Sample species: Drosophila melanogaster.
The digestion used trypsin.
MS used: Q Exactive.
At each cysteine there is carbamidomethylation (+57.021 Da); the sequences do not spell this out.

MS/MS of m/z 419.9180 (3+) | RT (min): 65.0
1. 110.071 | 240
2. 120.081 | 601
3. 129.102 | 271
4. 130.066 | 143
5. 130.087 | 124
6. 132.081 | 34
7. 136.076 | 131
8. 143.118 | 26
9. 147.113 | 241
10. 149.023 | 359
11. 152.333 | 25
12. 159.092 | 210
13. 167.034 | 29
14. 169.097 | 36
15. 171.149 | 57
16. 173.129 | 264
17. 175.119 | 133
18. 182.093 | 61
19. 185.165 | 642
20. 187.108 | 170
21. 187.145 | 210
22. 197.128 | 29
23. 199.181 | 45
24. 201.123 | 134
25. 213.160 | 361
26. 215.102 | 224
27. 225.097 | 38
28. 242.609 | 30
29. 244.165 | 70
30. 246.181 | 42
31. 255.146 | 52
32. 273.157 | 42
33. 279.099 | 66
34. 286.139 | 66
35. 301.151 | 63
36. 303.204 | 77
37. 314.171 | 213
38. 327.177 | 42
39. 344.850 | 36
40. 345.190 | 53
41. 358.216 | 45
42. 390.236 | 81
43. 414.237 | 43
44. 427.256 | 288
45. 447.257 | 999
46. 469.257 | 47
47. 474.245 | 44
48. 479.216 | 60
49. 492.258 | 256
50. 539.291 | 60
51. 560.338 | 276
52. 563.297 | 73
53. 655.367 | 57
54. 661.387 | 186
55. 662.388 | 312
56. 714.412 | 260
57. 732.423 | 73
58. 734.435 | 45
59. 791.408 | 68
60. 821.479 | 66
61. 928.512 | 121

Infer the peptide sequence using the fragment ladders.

Precursor m/z = 419.9180, charge = 3+, neutral mass = 1256.732 Da.

y ions in order from the C-terminus, measured from water plus a proton (19.018):
y1 147.113: +128.095 = K
y2 246.181: +99.068 = V
y3 303.204: +57.023 = G
y4 390.236: +87.032 = S
y5 447.257: +57.021 = G
y6 560.338: +113.081 = L/I
y7 661.387: +101.049 = T
y8 732.423: +71.036 = A
Gap between the last y ion and the whole peptide (MH+): 525.32 = residues left unassigned

The b ladder begins at 1.007 (a proton) and is read from the N-terminus:
b2 213.160: +212.153 = a gap that may be L/I + V (this step gives no order)
b4 427.256: +214.096 = a gap that may be D + V (this step gives no order)

Joining the ladders at b 427.256 and y 732.423: 99.07 = V

Together the steps give <gap 212.153><gap 214.096>VATLGSGVK, with each open stretch written as its mass. L = Leu or Ile.

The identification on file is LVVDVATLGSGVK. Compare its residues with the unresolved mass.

212.153: LV, 212.152 by calculation
214.096: VD, 214.095 by calculation
The whole peptide comes to 1256.734 Da, against 1256.732 measured.

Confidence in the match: 99%
Ions assigned: 129.102 (y1-18); 130.087 (y1-17); 147.113 (y1); 185.165 (a2); 187.108 (y4-17^2+); 213.160 (b2); 215.102 (int VD); 246.181 (y2); 286.139 (int DVA); 301.151 (int GSGV); 303.204 (y3); 314.171 (int VVD); 390.236 (y4); 414.237 (precursor-17^3+); 427.256 (b4); 447.257 (y5); 560.338 (y6); 661.387 (y7); 714.412 (y8-18); 732.423 (y8); 928.512 (y10-18)